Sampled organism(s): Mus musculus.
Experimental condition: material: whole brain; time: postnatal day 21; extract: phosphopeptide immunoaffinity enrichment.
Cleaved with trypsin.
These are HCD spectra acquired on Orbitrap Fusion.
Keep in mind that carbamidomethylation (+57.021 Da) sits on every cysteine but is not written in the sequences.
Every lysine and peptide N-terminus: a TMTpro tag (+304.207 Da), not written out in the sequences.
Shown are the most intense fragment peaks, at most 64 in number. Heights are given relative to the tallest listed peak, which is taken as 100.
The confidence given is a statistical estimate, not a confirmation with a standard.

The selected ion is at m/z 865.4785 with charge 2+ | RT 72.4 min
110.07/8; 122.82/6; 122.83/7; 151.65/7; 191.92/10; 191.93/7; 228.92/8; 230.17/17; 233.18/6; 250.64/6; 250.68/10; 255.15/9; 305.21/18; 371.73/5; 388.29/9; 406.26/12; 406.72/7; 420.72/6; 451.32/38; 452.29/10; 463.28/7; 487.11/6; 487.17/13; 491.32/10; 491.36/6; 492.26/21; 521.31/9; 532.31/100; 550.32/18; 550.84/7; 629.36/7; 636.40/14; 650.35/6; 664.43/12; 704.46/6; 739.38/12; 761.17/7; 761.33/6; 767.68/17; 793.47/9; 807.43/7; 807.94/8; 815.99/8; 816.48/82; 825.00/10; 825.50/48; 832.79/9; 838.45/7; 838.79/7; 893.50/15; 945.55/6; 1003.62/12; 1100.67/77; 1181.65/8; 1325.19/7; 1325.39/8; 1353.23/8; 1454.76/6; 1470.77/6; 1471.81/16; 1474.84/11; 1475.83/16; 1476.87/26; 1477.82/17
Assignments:
y1 +K: 451.32
y3 +NV: 664.43
y4 +E: 793.47
y6 +PL: 1003.62
y7 +P: 1100.67
y7++: 550.84
b1 +T: 406.26
b2 +G: 463.28
b3-H3PO4: 532.31
b4-H3PO4: 629.36
b9-H3PO4: 1181.65
precursor-H3PO4++: 816.48
int. PPLENV: 650.35
whole tag: 305.21
Best candidate: TGS(ph)PPLENVK
Assignment confidence: confident, 99%
Modifications: phosphorylation on S3 | Elemental formula: C61[13C]14H127N14[15N]4O25P | Precursor error: +6.7 ppm | Share of listed intensity explained: 43% | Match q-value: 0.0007 | Species: Mus musculus | Measured neutral mass: 1728.942 Da | Order not fixed by the main ion series: P5-L6, N8-V9